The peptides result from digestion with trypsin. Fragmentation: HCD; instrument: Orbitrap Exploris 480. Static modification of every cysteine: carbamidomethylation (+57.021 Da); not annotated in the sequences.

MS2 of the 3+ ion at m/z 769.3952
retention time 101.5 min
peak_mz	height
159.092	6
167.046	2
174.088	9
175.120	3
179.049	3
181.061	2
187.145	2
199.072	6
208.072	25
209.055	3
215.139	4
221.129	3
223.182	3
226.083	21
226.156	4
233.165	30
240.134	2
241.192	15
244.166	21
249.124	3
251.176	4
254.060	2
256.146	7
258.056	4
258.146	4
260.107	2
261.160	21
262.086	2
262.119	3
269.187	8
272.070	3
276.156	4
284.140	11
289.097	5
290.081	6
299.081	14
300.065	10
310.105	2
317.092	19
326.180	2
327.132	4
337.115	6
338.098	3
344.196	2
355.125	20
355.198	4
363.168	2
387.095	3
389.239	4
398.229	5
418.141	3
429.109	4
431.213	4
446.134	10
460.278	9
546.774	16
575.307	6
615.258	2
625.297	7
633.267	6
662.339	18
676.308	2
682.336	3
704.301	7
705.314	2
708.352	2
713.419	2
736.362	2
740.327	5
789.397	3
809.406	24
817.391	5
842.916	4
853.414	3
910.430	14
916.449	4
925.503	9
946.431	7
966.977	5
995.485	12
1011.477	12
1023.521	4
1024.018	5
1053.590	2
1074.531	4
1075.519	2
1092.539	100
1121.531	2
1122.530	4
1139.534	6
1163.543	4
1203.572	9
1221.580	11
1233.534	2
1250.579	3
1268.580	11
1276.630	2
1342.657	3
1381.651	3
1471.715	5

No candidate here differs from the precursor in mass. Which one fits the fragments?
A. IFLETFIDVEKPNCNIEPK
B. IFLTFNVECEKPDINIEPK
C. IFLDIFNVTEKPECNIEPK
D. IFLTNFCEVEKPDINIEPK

Candidate B. Count the b and y ions that match: 4 for A, 12 for B, 4 for C and 8 for D.

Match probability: 99%
Ions assigned: y2-H2O (226.156); a2 (233.165); y2 (244.166); b2 (261.160); y3-H2O (355.198); b11-H2O 2+ (682.336); y6 (713.419); y12 2+ (736.362); y14 2+ (842.916); y15 2+ (916.449); y8 (925.503); y16 2+ (966.977); y17 2+ (1023.521); y17 2+ isotope (1024.018); y9 (1053.590); y11 (1342.657); y12 (1471.715)